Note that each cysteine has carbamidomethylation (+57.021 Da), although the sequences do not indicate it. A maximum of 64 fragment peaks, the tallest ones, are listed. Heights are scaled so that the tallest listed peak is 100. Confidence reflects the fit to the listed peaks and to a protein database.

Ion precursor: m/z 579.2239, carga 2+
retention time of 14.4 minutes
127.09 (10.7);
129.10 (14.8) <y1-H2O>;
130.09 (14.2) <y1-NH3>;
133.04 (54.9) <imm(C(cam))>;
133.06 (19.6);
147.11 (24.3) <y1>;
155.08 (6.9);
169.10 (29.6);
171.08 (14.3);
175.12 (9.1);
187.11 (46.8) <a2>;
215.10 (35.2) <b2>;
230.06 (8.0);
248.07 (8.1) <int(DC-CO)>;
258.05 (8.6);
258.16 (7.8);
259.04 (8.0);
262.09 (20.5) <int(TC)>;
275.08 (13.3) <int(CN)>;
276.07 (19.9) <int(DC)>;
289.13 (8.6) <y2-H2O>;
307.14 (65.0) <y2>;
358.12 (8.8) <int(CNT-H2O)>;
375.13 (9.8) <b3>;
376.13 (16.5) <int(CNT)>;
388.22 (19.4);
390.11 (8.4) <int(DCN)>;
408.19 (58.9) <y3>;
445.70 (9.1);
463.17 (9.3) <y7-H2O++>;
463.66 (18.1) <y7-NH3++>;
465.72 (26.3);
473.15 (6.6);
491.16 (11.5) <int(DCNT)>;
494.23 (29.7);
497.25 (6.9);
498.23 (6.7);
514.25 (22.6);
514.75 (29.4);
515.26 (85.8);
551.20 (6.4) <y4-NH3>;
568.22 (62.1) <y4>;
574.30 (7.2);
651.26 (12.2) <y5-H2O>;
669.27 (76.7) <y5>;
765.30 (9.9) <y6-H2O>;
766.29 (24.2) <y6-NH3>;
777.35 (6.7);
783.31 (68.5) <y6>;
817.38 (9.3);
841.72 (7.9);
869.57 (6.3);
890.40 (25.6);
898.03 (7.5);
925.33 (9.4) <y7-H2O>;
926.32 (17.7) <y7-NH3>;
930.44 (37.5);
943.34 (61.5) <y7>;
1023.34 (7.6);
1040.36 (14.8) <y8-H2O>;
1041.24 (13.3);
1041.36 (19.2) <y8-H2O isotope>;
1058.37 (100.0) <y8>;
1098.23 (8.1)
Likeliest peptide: VDCNTCTCK (0.99)
Observed mass: 1156.433 Da
Residues the ladder does not order: none

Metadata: Species sampled: Homo sapiens. The sample: clinical group: histologically normal; time: adult; material: rectum; extract: SDS-PAGE gel protein fractionation; method: gel fractionation, LTQ Orbitrap Elite; fraction: 02. The protein sample was treated with trypsin for digestion. Fragmentation | HCD.